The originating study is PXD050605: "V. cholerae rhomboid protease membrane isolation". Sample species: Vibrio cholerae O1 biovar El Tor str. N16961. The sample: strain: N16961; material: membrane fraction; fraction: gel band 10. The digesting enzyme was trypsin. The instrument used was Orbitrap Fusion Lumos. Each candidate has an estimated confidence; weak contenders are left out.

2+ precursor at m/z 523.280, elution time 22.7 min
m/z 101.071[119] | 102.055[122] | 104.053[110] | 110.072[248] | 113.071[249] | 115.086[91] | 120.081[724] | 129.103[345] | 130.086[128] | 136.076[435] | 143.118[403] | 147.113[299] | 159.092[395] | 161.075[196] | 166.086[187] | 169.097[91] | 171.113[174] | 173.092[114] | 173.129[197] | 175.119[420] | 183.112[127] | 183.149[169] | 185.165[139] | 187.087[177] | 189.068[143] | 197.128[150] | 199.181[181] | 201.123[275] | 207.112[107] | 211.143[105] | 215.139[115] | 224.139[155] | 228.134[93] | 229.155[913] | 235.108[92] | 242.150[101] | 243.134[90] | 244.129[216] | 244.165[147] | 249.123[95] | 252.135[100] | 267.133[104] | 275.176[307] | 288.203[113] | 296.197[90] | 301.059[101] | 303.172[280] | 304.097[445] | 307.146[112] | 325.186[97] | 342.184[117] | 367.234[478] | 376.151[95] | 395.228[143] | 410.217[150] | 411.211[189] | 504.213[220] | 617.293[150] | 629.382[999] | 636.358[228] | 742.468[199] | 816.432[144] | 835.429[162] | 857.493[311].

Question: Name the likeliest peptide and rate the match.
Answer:
- GMDLPLMIR - 0.99

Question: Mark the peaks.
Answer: 104.053 [immonium M] | 161.075 [a2] | 175.119 [y1] | 189.068 [b2] | 288.203 [y2] | 304.097 [b3] | 342.184 [int PLM] | 629.382 [y5] | 742.468 [y6] | 857.493 [y7]

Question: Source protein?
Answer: 7-cyano-7-deazaguanine synthase (queC, Q9KS93), residues 148 to 156.

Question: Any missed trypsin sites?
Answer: Missed sites: 0.